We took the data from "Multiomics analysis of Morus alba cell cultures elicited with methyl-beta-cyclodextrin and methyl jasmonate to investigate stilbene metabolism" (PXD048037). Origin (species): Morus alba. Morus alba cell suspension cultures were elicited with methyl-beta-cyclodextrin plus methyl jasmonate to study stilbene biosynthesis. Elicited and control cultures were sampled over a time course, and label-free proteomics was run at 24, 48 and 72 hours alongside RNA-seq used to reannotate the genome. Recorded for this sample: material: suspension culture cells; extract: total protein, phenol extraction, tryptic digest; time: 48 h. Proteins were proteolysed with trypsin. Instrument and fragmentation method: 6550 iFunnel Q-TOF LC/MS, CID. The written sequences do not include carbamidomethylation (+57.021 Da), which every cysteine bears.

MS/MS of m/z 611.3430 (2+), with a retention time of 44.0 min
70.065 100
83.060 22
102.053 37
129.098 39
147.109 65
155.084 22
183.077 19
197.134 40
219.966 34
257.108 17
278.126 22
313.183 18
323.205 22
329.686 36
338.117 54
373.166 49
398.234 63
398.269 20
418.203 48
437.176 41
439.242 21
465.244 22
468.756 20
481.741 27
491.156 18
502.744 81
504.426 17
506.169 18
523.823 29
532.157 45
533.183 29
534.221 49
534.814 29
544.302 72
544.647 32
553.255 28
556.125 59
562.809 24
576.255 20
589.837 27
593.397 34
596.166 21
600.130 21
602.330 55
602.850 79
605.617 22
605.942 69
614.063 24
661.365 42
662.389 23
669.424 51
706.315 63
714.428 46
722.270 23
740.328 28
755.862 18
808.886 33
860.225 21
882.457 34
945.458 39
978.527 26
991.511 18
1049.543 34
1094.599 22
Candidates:
1. PGPVSDPSKLPK [0.35]
Neutral mass: 1220.671 Da
Ion assignments:
m/z 147.109: y1
m/z 669.424: y6
m/z 562.809: y11(2+)
m/z 155.084: b2
m/z 553.255: b6
m/z 978.527: b10
m/z 602.330: parent-H2O(2+)
m/z 70.065: imm P